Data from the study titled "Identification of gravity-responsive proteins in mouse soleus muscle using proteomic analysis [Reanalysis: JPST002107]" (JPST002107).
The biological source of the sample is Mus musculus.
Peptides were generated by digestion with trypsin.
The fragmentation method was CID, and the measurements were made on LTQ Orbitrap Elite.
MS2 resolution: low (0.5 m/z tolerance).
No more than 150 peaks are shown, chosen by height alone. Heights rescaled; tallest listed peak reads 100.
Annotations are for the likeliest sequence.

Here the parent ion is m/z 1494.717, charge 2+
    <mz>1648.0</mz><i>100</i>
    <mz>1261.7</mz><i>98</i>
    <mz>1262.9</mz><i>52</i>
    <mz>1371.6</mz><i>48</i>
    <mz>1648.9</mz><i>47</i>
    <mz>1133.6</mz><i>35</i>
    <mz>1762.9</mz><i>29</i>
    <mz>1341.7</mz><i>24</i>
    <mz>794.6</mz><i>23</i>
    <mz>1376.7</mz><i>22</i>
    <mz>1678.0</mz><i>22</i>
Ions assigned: 1261.7: y10, 1376.7: y11 +D, 1648.0: y14 +SLA, 1762.9: y15 +D, 1341.7: b12, 794.6: b7-17, 1262.9: y10 M+1, 1648.9: y14 M+1
Leading candidate: NDLQLQVQSEADSLADAEERC(+57.02)DQLIK
Estimated probability: 60%
Runners-up: none found
Observed mass: 2987.419 Da